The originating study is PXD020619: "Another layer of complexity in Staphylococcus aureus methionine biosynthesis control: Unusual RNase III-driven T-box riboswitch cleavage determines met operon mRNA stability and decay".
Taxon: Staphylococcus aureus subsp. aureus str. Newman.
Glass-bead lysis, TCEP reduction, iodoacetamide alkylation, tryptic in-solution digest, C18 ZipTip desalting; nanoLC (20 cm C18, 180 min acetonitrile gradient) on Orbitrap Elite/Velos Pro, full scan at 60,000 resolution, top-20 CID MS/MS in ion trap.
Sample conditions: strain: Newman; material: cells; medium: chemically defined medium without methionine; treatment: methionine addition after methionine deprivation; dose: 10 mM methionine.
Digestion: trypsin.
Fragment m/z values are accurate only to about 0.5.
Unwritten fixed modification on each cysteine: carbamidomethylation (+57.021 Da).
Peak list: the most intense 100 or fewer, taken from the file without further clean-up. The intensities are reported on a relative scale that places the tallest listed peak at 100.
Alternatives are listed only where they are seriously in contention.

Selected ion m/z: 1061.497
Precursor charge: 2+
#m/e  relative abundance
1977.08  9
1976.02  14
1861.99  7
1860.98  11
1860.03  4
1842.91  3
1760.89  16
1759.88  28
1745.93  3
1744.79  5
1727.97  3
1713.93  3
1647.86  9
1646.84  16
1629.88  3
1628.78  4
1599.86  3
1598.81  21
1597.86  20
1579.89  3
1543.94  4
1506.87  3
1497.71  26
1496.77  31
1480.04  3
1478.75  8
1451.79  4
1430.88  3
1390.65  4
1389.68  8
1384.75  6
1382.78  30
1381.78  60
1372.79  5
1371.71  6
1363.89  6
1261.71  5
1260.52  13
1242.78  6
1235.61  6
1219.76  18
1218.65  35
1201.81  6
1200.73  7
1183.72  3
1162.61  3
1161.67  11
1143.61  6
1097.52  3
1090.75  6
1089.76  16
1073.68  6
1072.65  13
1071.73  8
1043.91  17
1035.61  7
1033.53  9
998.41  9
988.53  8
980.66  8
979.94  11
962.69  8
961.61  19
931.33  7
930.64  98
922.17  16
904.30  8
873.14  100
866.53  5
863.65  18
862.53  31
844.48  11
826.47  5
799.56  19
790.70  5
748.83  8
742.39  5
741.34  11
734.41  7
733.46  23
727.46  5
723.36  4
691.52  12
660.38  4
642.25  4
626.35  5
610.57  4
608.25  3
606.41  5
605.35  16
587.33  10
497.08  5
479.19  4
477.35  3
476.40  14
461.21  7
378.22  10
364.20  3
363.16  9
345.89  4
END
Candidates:
#1 YVDFTDYEQVEKEITDK, 0.99
Modifications: none; Formula: C95H140N20O35; Calculated mass: 2120.9790 Da; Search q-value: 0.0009; Protein: homocysteine desulfhydrase (NWMN_0351, A0A0H3KEB2); Residues: 116-132; Measured neutral mass: 2120.979 Da
Explained peaks: 363.16 = y3; 364.20 = y3 isotope; 378.22 = b3; 476.40 = y4; 477.35 = y4 isotope; 587.33 = y5-H2O; 605.35 = y5; 606.41 = y5 isotope; 626.35 = b5; 691.52 = y11++; 723.36 = b6-H2O; 733.46 = y6; 734.41 = y6 isotope; 741.34 = b6; 742.39 = b6 isotope; 799.56 = y13++; 844.48 = y7-H2O; 862.53 = y7; 863.65 = y7 isotope; 873.14 = y14++; 930.64 = y15++; 961.61 = y8; 962.69 = y8 isotope; 1033.53 = b8; 1071.73 = y9-H2O; 1072.65 = y9-NH3; 1073.68 = y9-NH3 isotope; 1089.76 = y9; 1090.75 = y9 isotope; 1143.61 = b9-H2O; 1161.67 = b9; 1162.61 = b9 isotope; 1200.73 = y10-H2O; 1201.81 = y10-H2O isotope; 1218.65 = y10; 1219.76 = y10 isotope; 1260.52 = b10; 1261.71 = b10 isotope; 1363.89 = y11-H2O; 1371.71 = b11-H2O; 1381.78 = y11; 1382.78 = y11 isotope; 1389.68 = b11; 1390.65 = b11 isotope; 1478.75 = y12-H2O; 1496.77 = y12; 1497.71 = y12 isotope; 1579.89 = y13-H2O; 1597.86 = y13; 1598.81 = y13 isotope; 1628.78 = b13-H2O; 1646.84 = b13; 1647.86 = b13 isotope; 1727.97 = y14-NH3; 1759.88 = b14; 1760.89 = b14 isotope; 1860.03 = y15; 1860.98 = b15; 1861.99 = b15 isotope; 1976.02 = b16; 1977.08 = b16 isotope